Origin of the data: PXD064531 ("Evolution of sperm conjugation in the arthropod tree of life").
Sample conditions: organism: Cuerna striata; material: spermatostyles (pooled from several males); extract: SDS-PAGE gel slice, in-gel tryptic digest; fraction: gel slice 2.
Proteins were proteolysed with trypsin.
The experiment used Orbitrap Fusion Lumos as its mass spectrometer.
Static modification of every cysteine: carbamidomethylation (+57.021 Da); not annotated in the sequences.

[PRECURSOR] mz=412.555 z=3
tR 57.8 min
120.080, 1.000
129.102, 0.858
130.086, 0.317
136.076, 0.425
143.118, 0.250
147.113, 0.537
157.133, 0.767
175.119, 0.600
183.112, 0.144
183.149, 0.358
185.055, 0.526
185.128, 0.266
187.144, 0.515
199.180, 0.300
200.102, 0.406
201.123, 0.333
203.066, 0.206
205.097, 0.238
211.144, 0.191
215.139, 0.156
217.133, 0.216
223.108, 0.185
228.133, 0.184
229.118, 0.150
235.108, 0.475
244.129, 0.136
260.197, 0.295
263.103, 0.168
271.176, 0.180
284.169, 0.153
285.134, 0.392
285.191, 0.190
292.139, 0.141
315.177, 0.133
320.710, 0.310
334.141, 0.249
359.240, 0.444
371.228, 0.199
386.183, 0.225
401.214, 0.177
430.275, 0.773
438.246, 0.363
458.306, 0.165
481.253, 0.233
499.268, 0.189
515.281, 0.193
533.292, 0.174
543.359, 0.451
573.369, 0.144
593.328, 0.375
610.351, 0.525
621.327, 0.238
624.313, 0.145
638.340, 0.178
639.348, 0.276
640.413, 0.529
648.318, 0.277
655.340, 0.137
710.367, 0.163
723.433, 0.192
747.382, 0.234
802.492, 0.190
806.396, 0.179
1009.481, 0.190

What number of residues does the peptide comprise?
The peptide has 10 residues.

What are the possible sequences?
1) LIDFVDKEEK, probability 99%

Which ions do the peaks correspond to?
120.080,immonium F
129.102,y1-H2O
147.113,y1
130.086,y1-NH3
199.180,a2
648.318,y5
747.382,y6
515.281,y4-H2O
1009.481,y8
533.292,y4

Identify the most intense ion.
m/z 120.080 is identified as immonium F, representing the immonium ion of phenylalanine.

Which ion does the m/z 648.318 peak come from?
The ion observed at m/z 648.318 is y5. It represents the last 5 residues (DKEEK), charge 1+.

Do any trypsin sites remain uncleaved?
After K7; 1 in total.

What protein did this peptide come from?
TLC domain-containing protein (g.19821, A0A1B6G4W2, Cuerna arida), residues 239 to 248; number of other genes with the same peptide: 1.